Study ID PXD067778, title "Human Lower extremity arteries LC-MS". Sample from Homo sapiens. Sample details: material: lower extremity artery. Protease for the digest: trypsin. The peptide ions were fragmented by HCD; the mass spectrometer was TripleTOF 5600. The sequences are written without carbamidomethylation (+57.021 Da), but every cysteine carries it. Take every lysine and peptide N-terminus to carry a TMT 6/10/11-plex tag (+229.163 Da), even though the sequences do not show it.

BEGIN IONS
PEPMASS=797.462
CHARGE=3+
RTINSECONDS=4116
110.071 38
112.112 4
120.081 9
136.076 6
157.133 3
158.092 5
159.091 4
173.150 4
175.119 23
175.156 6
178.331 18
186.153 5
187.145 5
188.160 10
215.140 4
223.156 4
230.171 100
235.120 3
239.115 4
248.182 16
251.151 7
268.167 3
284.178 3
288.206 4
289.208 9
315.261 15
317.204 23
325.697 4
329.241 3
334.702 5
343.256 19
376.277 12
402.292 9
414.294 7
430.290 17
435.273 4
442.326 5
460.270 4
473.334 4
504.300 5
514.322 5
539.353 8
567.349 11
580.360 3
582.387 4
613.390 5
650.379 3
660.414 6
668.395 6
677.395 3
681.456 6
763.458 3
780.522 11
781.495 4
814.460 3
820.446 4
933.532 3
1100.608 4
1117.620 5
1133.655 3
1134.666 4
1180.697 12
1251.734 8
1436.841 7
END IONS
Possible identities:
#1 SLHTLFGDKLCTVATLR | confident
Elemental formula: C101[13C]8H182N26[15N]2O29S; Calculated mass: 2389.3557 Da; Intensity explained: 53%; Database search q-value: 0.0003; Protein: Albumin (ALB, P02768); Measured neutral mass: 2389.364 Da; Stretches of unproven order: F6-D8, T12-T15
Annotation:
| m/z | ion |
|---|---|
| 110.071 | immonium H |
| 120.081 | immonium F |
| 158.092 | y1-NH3+ |
| 175.119 | y1+ |
| 230.171 | cleaved tag |
| 284.178 | b3++ |
| 288.206 | y2+ |
| 289.208 | a1+ |
| 317.204 | b1+ |
| 325.697 | b4-H2O++ |
| 334.702 | b4++ |
| 402.292 | a2+ |
| 430.290 | b2+ |
| 539.353 | a3+ |
| 567.349 | b3+ |
| 650.379 | b4-H2O+ |
| 660.414 | y6+ |
| 668.395 | b4+ |
| 763.458 | b5-H2O+ |
| 781.495 | b5+ |
| 820.446 | y7+ |
| 933.532 | y8+ |
| 1100.608 | b8+ |